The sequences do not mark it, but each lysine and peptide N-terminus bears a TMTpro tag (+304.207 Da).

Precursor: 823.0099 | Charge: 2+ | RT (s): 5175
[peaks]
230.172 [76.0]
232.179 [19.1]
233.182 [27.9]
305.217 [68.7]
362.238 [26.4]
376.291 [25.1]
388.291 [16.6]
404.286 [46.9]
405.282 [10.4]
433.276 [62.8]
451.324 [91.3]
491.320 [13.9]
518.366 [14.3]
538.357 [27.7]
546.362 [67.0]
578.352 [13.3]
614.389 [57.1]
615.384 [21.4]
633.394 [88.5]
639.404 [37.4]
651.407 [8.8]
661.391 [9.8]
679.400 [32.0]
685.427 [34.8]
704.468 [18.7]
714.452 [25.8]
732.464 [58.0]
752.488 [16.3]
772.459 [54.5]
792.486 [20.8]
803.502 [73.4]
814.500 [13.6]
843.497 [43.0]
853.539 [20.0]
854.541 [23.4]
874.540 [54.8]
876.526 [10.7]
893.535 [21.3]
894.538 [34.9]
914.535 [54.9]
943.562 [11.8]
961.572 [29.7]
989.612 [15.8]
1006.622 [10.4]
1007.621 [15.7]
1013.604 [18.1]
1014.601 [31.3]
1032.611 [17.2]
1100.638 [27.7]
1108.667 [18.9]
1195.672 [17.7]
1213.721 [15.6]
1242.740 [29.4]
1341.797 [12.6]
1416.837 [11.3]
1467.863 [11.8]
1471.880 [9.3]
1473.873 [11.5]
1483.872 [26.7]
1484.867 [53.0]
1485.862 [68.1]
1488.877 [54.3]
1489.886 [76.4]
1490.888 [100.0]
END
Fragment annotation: y(1) 451.324; y(2) 538.357; y(3) 639.404; y(4) 752.488; y(5) 853.539; b(1) 404.286; b(2) 491.320; b(3) 578.352; b(4) 679.400; b(5) 792.486; b(6) 893.535; b(7) 1006.622; b(4)-H2O 661.391; a(1) 376.291; a(4) 651.407; prec-NH3++ 814.500; intact tag 305.217
Best hit: VSSTLTLTSK, 0.99
PTMs: only the fixed ones | Formula: C60[13C]14H131N13[15N]4O23 | Precursor error: +5.9 ppm | Explained intensity: 22% | Cleavages seen: 9 of 9 | Order taken from the database: none

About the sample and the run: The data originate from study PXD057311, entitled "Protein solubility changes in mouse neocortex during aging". Sample: Mus musculus. Experimental condition: run type: fraction series; material: neocortex; fraction: basic pH fraction 20. The protease here was trypsin. Fragmentation was carried out by HCD, with Orbitrap Exploris 480 as the instrument.